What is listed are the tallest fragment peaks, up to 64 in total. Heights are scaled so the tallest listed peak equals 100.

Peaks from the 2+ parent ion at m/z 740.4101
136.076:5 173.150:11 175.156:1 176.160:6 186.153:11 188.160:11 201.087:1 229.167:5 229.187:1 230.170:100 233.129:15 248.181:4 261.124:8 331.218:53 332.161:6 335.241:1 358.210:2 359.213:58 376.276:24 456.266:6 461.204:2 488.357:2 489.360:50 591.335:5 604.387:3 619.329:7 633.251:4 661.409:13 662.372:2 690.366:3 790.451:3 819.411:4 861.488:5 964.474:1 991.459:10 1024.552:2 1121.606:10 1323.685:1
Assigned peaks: {"136.076": "immonium Y", "201.087": "int AE", "230.170": "cleaved tag", "233.129": "int PY-CO", "261.124": "int PY", "331.218": "a1", "332.161": "int PYA", "359.213": "b1", "376.276": "y1", "456.266": "b2", "461.204": "int PYAE", "489.360": "y2", "591.335": "a3", "604.387": "y3", "619.329": "b3", "633.251": "int PYAEGD", "661.409": "y4", "662.372": "a4", "690.366": "b4", "790.451": "y5", "819.411": "b5", "861.488": "y6", "991.459": "b7", "1024.552": "y7", "1121.606": "y8"}
What it could be:
- (tmt)-EPYAEGDLK(tmt)	confident
Modifications: a TMT 6/10/11-plex tag on the N-terminus and a TMT 6/10/11-plex tag on K9
Elemental formula: C61[13C]8H108N12[15N]2O21
Precursor mass error: +2.3 ppm
Bond coverage: 8 of 8
Measured neutral mass: 1478.806 Da
Order not fixed by the main ion series: none

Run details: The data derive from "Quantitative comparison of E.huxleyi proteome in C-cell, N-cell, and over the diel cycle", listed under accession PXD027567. The sample comes from Emiliania huxleyi. Digest: trypsin. The measurements used Q Exactive HF as the mass spectrometer and HCD for fragmentation.